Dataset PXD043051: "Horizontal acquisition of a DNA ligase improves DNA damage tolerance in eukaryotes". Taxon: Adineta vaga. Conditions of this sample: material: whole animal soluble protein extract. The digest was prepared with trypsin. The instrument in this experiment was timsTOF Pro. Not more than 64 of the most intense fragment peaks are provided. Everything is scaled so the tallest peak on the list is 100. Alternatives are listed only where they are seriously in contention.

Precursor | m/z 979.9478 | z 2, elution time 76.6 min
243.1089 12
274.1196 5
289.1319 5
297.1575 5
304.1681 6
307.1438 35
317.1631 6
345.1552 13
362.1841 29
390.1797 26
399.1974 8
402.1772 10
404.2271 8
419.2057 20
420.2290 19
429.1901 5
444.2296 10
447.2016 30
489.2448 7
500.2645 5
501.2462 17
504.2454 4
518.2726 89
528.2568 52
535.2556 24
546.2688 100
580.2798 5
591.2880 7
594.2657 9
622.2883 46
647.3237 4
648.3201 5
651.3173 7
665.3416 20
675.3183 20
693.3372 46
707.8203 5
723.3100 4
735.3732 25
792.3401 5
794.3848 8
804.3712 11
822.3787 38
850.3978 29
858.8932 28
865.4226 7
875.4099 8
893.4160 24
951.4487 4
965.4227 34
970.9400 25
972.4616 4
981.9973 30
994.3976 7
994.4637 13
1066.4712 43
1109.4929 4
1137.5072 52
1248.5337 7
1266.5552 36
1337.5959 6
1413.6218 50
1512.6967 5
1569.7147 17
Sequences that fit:
#1 GGGAFGVFEATDDLSDIC(cam)K | low, 50%
#2 GGGAFGVFEATDDISDIC(cam)K | low, 50%
The sequence fits with Ile and with Leu.
Marked peaks, assuming the first:
mz,ion
546.2688,b7
518.2726,a7
1137.5072,y10
528.2568,b7-H2O
1413.6218,y12
622.2883,y5
693.3372,b8
1066.4712,y9
822.3787,b9
1266.5552,y11
307.1438,y2
965.4227,y8
447.2016,b6
362.1841,a5
850.3978,y7
858.8932,y15++
390.1797,b5
735.3732,y6
970.9400,precursor-H2O++
535.2556,y4
893.4160,b10
665.3416,a8
419.2057,a6
420.2290,y3
1569.7147,y14
994.4637,b11
243.1089,b4
804.3712,b9-H2O
875.4099,b10-H2O
794.3848,a9
1248.5337,y11-H2O
865.4226,a10
1337.5959,b14
304.1681,int. FGV
429.1901,b6-H2O
1512.6967,y13
289.1319,y2-H2O
1109.4929,b12